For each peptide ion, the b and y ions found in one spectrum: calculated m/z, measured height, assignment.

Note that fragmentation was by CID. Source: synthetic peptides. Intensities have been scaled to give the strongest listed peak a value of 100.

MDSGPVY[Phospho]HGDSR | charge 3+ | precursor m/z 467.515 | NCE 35
175.119	4	y1
247.075	18	b2
262.151	18	y2
286.133	1	y5²⁺
334.107	4	b3
377.178	2	y3
391.128	2	b4
407.648	3	y6²⁺
434.199	10	y4
457.182	5	y7²⁺
484.173	1	b8²⁺
488.181	2	b5
505.708	20	y8²⁺
512.683	2	b9²⁺
534.219	22	y9²⁺
570.197	17	b10²⁺
571.258	4	y5
577.735	100	y10²⁺
587.249	3	b6
635.248	76	y11²⁺

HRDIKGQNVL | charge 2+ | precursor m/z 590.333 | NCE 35
294.167	5	b2
409.194	12	b3
418.230	3	b7²⁺
443.753	2	y8²⁺
473.272	2	y4
475.252	12	b8²⁺
522.278	16	b4
524.786	100	b9²⁺
530.293	1	y5
650.373	19	b5
658.388	5	y6
707.395	1	b6
771.472	6	y7
835.453	5	b7
886.499	3	y8

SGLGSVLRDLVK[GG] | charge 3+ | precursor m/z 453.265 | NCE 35
145.061	5	b2
258.145	16	b3
261.156	52	y1
315.166	6	b4
360.224	35	y2
372.722	6	y5²⁺
385.730	7	b8²⁺
402.198	3	b5
429.264	15	y6²⁺
443.243	5	b9²⁺
473.308	5	y3
478.798	14	y7²⁺
499.785	20	b10²⁺
501.267	3	b6
522.314	23	y8²⁺
549.319	21	b11²⁺
550.825	100	y9²⁺
588.335	5	y4
607.367	40	y10²⁺
614.351	2	b7
635.878	24	y11²⁺
744.436	2	y5
857.520	2	y6
885.479	3	b9
998.563	4	b10
1097.631	4	b11
1100.642	2	y9

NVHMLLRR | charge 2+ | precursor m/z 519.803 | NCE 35
175.119	48	y1
331.220	4	y2
351.178	22	b3
413.247	100	y6²⁺
432.747	9	b7²⁺
444.304	9	y3
462.782	65	y7²⁺
482.218	22	b4
557.388	17	y4
595.302	17	b5
688.429	26	y5
708.386	17	b6
825.488	13	y6
864.487	91	b7

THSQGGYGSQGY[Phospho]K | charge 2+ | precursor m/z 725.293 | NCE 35
239.114	48	b2
326.146	14	b3
390.142	7	y2
394.670	1	b8²⁺
438.186	5	b9²⁺
447.164	19	y3
454.204	10	b4
511.226	6	b5
562.724	2	y10²⁺
568.247	14	b6
575.223	4	y4
606.240	3	y11²⁺
652.241	5	b12²⁺
662.255	12	y5
674.770	30	y12²⁺
719.276	15	y6
731.311	2	b7
788.332	5	b8
875.364	5	b9
882.339	12	y7
939.361	21	y8
996.382	38	y9
1003.423	7	b10
1060.444	6	b11
1124.441	2	y10
1211.473	100	y11
1303.474	13	b12
1348.532	1	y12